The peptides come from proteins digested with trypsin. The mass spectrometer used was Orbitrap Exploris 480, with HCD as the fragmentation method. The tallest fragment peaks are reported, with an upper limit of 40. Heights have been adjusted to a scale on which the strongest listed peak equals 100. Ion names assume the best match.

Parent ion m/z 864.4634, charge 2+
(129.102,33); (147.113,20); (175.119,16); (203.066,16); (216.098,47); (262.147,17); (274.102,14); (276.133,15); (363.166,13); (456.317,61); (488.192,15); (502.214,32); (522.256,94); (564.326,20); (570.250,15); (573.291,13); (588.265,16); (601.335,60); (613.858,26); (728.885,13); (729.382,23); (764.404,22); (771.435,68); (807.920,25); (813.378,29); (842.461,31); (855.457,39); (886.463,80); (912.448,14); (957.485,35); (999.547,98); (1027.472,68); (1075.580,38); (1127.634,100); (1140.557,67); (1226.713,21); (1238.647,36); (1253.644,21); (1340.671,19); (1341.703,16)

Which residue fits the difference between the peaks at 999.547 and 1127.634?
A gap of 128.087 fits lysine (K), residue mass 128.095.

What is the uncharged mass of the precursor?
The m/z less the proton mass (1.00728), all multiplied by 2, is 1726.912 Da.

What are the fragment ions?
y1 = 175.119 | y5 = 601.335 | y7 = 771.435 | y8 = 886.463 | y9 = 999.547 | y10 = 1127.634 | y10^2 = 564.326 | y11 = 1226.713 | y11^2 = 613.858 | y13^2 = 728.885 | y14^2 = 764.404 | y15^2 = 807.920 | b5 = 502.214 | b7 = 729.382 | b8 = 842.461 | b9 = 957.485 | precursor-H2O^2 = 855.457

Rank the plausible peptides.
LSADDVKLDGLPEISR
How sure: near certain
Other candidates: -
Another precursor seems to contribute: SDANSLIDVYQPYDK/2 at m/z 864.41, with y1 = 147.113 | b2 = 203.066 | b3 = 274.102 | y4 = 522.256 | b6 = 588.265 | y6 = 813.378 | y7 = 912.448 | y8 = 1027.472 | y9 = 1140.557 | y10 = 1253.644 | y11 = 1340.671